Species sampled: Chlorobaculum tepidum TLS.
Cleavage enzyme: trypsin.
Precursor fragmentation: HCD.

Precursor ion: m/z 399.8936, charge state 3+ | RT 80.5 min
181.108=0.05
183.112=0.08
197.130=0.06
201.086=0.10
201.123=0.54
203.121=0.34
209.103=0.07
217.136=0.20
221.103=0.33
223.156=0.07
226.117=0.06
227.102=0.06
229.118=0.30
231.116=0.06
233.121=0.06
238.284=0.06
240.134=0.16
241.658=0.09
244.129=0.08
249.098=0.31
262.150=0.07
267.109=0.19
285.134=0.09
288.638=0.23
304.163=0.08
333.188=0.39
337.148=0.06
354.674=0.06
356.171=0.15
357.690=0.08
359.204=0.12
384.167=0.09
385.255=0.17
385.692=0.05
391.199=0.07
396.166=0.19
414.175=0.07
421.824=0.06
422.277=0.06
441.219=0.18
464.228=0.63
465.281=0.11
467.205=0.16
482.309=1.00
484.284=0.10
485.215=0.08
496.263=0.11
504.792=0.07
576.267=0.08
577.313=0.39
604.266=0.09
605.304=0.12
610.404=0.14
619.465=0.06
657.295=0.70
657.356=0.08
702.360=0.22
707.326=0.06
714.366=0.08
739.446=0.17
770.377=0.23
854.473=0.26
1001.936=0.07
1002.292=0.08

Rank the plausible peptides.
VMLDEKPPIR (firm, 99%)

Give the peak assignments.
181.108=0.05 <n/a>
183.112=0.08 <n/a>
197.130=0.06 <n/a>
201.086=0.10 <n/a>
201.123=0.54 <n/a>
203.121=0.34 <a2>
209.103=0.07 <n/a>
217.136=0.20 <n/a>
221.103=0.33 <n/a>
223.156=0.07 <n/a>
226.117=0.06 <n/a>
227.102=0.06 <n/a>
229.118=0.30 <n/a>
231.116=0.06 <b2>
233.121=0.06 <n/a>
238.284=0.06 <n/a>
240.134=0.16 <n/a>
241.658=0.09 <y4^2>
244.129=0.08 <n/a>
249.098=0.31 <n/a>
262.150=0.07 <n/a>
267.109=0.19 <n/a>
285.134=0.09 <n/a>
288.638=0.23 <n/a>
304.163=0.08 <n/a>
333.188=0.39 <n/a>
337.148=0.06 <n/a>
354.674=0.06 <n/a>
356.171=0.15 <n/a>
357.690=0.08 <n/a>
359.204=0.12 <n/a>
384.167=0.09 <n/a>
385.255=0.17 <y3>
385.692=0.05 <n/a>
391.199=0.07 <n/a>
396.166=0.19 <n/a>
414.175=0.07 <n/a>
421.824=0.06 <n/a>
422.277=0.06 <n/a>
441.219=0.18 <b4-18>
464.228=0.63 <n/a>
465.281=0.11 <y4-17>
467.205=0.16 <n/a>
482.309=1.00 <y4>
484.284=0.10 <y8^2>
485.215=0.08 <n/a>
496.263=0.11 <n/a>
504.792=0.07 <n/a>
576.267=0.08 <n/a>
577.313=0.39 <n/a>
604.266=0.09 <n/a>
605.304=0.12 <n/a>
610.404=0.14 <y5>
619.465=0.06 <n/a>
657.295=0.70 <n/a>
657.356=0.08 <n/a>
702.360=0.22 <n/a>
707.326=0.06 <n/a>
714.366=0.08 <n/a>
739.446=0.17 <y6>
770.377=0.23 <n/a>
854.473=0.26 <y7>
1001.936=0.07 <n/a>
1002.292=0.08 <n/a>
Likely interfering peptide: EHFAHLMASR/3 at m/z 400.20, with y2 (262.150) | b2 (267.109) | y3 (333.188) | b3 (414.175) | y4 (464.228) | b4 (485.215) | y5 (577.313)